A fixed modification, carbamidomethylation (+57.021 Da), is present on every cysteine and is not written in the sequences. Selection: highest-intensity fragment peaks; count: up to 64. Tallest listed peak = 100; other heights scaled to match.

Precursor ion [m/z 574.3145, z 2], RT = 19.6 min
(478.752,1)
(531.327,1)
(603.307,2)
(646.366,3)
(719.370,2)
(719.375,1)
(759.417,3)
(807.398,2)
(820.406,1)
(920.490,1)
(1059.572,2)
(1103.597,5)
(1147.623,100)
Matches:
1. ARLGFTPTER (prob. 90%)
PTMs: none; Chemical formula: C50H82N16O15; Mass error: -0.1 ppm; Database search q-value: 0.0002; Protein match: Omp31-1, outer membrane protein, 31 kDa (omp31-1, F8WJS1); Location: 155-164; Protein's organism: Brucella abortus; Observed mass: 1146.614 Da; Order not shown by the fragments: A1-R2, G4-F5, P7-R10
Ions assigned: 478.75 is b9-NH3 2+ | 603.31 is y5 | 646.37 is b6 | 807.40 is y7 | 920.49 is y8 | 1059.57 is y9-NH3 | 1147.62 is prec

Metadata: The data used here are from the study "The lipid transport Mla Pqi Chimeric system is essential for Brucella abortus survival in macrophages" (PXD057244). Species of origin: Brucella abortus. Conditions of this sample: material: cell lysate; extract: Strep-tag affinity pull-down of MpcA (MagStrep XT beads). The digest was prepared with trypsin. Tandem mass spectra were obtained on timsTOF Pro.